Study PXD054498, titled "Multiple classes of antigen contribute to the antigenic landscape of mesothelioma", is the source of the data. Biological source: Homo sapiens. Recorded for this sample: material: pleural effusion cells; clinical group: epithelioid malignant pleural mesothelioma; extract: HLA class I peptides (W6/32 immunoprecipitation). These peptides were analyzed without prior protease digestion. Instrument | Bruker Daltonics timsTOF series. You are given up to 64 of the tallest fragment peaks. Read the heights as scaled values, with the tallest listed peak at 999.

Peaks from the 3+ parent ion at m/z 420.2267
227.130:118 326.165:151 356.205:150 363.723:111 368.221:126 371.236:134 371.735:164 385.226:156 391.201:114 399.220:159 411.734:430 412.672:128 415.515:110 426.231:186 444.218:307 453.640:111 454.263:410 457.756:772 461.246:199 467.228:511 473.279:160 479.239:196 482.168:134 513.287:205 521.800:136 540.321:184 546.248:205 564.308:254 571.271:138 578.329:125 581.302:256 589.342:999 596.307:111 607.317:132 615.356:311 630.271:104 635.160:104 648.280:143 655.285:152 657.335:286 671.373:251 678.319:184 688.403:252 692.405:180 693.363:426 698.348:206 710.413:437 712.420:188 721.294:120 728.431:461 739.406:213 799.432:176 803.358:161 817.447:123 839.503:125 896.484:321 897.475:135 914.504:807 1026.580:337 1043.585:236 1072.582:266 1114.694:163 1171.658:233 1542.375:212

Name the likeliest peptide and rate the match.
SEKPEVKQKW
Conf.: 0.99
Next best: none in contention

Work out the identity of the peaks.
internal PEV (326.165), b7-NH3^2 (391.201), y3-NH3 (444.218), internal KPEV (454.263), y7^2 (457.756), y3 (461.246), y8-NH3^2 (513.287), y8^2 (521.800), b5 (571.271), y4 (589.342), y5-NH3 (671.373), y5 (688.403), internal PEVKQK (710.413), y6-H2O (799.432), y6 (817.447), y7-H2O (896.484), y7-NH3 (897.475), y7 (914.504), y9 (1171.658)

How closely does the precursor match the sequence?
Theoretical m/z 420.2312; mass error -10.7 ppm.

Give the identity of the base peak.
m/z 589.342 is assigned as y4, that is, the last 4 residues (KQKW), charge 1+.

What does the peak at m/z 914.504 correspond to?
Identity of m/z 914.504: y7 - the last 7 residues (PEVKQKW), charge 1+.